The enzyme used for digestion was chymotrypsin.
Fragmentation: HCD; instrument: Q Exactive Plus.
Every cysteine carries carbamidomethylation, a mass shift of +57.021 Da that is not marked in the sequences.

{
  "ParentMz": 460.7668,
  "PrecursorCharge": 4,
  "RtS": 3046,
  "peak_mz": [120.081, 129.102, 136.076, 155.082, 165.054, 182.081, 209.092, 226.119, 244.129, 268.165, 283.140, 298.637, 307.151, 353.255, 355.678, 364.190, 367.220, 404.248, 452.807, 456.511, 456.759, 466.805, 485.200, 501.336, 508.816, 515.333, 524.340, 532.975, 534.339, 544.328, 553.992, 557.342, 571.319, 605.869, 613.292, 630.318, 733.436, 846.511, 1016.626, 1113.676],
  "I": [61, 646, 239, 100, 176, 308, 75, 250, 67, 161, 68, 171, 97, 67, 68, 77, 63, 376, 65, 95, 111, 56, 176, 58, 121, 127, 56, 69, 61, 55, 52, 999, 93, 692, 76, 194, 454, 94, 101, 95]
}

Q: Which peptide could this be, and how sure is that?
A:
1. KDSGNKPPGLLPRKGLY, probability 0.99

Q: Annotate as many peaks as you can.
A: 136.076 is immonium Y; 155.082 is PG internal; 182.081 is y1; 226.119 is b2-18; 244.129 is b2; 268.165 is PGL internal; 307.151 is b6-17^2; 355.678 is b7-17^2; 364.190 is b7^2; 367.220 is y6^2; 404.248 is y11^3; 456.511 is p-17^4; 456.759 is p-17^4 iso1; 485.200 is b5-17; 508.816 is y9^2; 532.975 is y15^3; 557.342 is y10^2; 571.319 is y16^3; 605.869 is y11^2; 613.292 is b6-17; 630.318 is b6; 733.436 is y6; 846.511 is y7; 1016.626 is y9; 1113.676 is y10

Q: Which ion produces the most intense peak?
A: The peak at m/z 557.342 comes from y10^2, that is, the last 10 residues (PGLLPRKGLY), charge 2+.

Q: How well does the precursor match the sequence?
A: The theoretical value, m/z 460.7664, yields a relative error of +0.8 ppm.